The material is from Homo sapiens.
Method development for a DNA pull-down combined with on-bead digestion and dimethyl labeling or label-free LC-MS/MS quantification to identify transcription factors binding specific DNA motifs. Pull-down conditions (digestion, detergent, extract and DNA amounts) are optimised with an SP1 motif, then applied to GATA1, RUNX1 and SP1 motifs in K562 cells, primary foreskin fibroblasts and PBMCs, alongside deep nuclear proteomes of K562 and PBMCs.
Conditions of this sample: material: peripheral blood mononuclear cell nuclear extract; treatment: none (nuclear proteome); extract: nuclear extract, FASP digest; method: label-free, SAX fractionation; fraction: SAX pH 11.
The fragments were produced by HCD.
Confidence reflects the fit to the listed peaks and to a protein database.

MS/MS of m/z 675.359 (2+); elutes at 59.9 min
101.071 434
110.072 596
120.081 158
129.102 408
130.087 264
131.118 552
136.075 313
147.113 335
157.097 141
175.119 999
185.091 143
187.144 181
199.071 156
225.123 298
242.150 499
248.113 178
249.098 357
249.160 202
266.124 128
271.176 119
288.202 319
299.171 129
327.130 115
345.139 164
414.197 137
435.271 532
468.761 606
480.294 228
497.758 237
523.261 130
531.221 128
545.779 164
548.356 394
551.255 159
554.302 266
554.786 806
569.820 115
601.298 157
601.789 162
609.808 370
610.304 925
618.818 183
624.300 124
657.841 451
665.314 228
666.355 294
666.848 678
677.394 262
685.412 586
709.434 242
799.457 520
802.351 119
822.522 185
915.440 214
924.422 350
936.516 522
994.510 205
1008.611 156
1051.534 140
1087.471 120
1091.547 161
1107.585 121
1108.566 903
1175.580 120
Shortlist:
  LQGDHNHLFIR [99%]
Modifications: none | Chemical formula: C60H92N20O16 | Theoretical neutral mass: 1348.7000 Da | Explained intensity: 62% | Backbone bonds with an ion: 10 of 10 | Protein: RNA polymerase-associated protein LEO1 (LEO1, Q8WVC0) | Residues: 464-474
Annotated peaks:
mz,ion
175.119,y1 +R
288.202,y2 +I
435.271,y3 +F
548.356,y4 +L
685.412,y5 +H
799.457,y6 +N
936.516,y7 +H
468.761,y7++
1051.534,y8 +D
1108.566,y9 +G
554.786,y9++
618.818,y10++ +Q
242.150,b2 +LQ
299.171,b3 +G
414.197,b4 +D
551.255,b5 +H
802.351,b7 +NH
915.440,b8 +L
1091.547,y9-NH3
545.779,y9-H2O++
609.808,y10-H2O++
610.304,y10-NH3++
225.123,b2-NH3
271.176,a3
523.261,a5
666.355,precursor-H2O++
666.848,precursor-NH3++
101.071,immonium Q
110.072,immonium H
120.081,immonium F